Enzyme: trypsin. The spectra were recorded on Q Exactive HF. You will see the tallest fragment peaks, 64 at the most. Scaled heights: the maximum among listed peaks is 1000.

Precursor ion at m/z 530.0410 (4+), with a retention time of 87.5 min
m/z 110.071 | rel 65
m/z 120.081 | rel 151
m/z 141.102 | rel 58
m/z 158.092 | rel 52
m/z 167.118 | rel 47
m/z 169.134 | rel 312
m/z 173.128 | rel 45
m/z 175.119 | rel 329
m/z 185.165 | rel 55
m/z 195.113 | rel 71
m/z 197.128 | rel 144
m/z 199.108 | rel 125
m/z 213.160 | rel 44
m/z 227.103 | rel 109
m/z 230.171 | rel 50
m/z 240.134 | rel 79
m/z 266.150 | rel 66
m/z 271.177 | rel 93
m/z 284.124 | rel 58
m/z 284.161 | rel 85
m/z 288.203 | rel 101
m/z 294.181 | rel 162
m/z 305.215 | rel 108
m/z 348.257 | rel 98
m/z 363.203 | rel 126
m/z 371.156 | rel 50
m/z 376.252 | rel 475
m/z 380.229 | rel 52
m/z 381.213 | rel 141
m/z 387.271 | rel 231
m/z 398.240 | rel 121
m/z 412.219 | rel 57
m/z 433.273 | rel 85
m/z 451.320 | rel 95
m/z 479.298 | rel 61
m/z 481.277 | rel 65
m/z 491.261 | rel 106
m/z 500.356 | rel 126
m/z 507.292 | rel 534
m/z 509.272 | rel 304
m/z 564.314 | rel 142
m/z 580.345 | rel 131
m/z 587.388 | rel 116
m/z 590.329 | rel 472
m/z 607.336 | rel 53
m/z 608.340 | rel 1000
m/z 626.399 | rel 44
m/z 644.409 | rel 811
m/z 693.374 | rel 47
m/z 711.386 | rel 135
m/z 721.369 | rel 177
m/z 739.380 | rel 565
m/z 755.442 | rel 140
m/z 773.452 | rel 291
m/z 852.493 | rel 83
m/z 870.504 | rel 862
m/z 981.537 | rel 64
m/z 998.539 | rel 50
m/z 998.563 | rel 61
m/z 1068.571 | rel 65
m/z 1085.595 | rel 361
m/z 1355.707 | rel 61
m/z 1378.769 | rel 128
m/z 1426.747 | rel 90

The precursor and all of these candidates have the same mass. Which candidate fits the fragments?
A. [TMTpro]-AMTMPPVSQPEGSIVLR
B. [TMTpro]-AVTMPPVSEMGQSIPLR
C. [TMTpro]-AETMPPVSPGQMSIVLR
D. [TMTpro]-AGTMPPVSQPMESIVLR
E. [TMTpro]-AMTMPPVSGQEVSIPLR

Answer A: [TMTpro]-AMTMPPVSQPEGSIVLR. A count of matched b and y ions gives 15 for A, 3 for B, 6 for C, 7 for D and 9 for E.

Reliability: 99%
Annotation:
608.340,b3+
870.504,y8+
644.409,y6+
739.380,b4+
507.292,b2+
376.252,b1+
590.329,b3-H2O+
1085.595,y10+
175.119,y1+
169.134,int PV-CO
509.272,int PPVSQ
773.452,y7+
387.271,y3+
721.369,b4-H2O+
294.181,int PPV
197.128,int PV
381.213,int PPVS
755.442,y7-H2O+
711.386,a4+
580.345,a3+
1378.769,y13+
500.356,y4+
199.108,int PE-CO
587.388,y5+
227.103,int PE
305.215,intact tag
288.203,y2+
348.257,a1+
271.177,y2-NH3+
284.161,int PVS
852.493,y8-H2O+
195.113,int PP
266.150,int PVS-H2O
1068.571,y10-NH3+
981.537,y9-NH3+
479.298,a2+
998.563,y9+
284.124,int PEG
412.219,int PVSQ
185.165,int IV-CO
158.092,y1-NH3+
371.156,int PEGS
167.118,int PP-CO
626.399,y6-H2O+
213.160,int IV